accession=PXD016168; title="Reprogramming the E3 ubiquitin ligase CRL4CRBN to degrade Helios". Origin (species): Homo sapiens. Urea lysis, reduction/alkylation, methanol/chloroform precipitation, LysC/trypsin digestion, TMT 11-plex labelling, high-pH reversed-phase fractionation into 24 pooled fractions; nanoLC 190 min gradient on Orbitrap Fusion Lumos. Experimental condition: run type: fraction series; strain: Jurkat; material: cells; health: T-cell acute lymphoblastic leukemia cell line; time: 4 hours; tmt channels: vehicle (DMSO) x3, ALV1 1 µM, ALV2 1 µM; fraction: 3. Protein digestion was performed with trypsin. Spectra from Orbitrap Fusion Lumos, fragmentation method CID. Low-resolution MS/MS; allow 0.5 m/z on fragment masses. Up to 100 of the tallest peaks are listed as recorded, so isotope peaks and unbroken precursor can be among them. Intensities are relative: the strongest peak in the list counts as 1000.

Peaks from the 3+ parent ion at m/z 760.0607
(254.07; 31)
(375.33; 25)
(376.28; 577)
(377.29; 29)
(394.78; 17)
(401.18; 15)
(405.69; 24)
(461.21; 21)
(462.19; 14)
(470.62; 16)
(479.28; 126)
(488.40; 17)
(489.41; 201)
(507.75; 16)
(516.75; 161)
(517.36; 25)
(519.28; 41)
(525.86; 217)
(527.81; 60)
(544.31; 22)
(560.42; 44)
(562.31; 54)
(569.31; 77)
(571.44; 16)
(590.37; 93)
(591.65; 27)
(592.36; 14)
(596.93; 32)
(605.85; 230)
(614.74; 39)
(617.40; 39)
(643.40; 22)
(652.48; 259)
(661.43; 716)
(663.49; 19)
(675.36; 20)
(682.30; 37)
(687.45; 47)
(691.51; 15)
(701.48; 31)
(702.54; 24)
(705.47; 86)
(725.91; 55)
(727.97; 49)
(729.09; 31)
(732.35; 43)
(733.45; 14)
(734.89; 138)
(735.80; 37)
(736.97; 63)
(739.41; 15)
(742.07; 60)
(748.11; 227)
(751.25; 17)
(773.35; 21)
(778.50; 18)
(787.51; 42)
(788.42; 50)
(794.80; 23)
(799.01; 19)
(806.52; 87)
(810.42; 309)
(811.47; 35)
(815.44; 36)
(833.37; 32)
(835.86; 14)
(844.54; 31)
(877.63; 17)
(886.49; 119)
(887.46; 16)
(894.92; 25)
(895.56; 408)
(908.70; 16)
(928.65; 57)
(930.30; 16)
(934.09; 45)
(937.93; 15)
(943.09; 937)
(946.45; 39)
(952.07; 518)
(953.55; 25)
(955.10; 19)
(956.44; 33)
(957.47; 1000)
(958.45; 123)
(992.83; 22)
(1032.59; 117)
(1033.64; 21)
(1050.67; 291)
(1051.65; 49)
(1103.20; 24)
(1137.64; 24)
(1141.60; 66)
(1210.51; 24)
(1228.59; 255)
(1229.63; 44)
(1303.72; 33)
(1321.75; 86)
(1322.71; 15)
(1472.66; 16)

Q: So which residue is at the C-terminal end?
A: K (lysine).

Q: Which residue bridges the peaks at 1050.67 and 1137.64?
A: With a residue mass of 87.03, serine (S) matches the gap of 86.97.

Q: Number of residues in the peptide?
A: Its length is 16 residues.

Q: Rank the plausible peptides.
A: [TMT6plex]-SSDYQFPSSPFTDTLK[TMT6plex]
Confidence in the match: 99%

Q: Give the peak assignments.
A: y1+ 376.28; y1+ iso1 377.29; b6++ 479.28; y2+ 489.41; b3+ 519.28; y7++ 525.86; b8-H2O++ 562.31; y8++ 569.31; y3+ 590.37; b9-H2O++ 605.85; y10-H2O++ 652.48; y10++ 661.43; b4+ 682.30; y4-H2O+ 687.45; y4+ 705.47; y11++ 734.89; b11++ 736.97; b12++ 787.51; y5-H2O+ 788.42; y5+ 806.52; b5+ 810.42; b5+ iso1 811.47; b14-H2O++ 886.49; b14++ 895.56; b15-H2O++ 943.09; b15++ 952.07; y6+ 953.55; b6+ 957.47; b6+ iso1 958.45; y7-H2O+ 1032.59; y7+ 1050.67; y7+ iso1 1051.65; y8+ 1137.64; b8+ 1141.60; b9+ 1228.59; b9+ iso1 1229.63; y10-H2O+ 1303.72; y10+ 1321.75; y10+ iso1 1322.71

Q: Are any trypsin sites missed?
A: None.

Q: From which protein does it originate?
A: Protein TASOR (TASOR, Q9UK61), residues 971 to 986.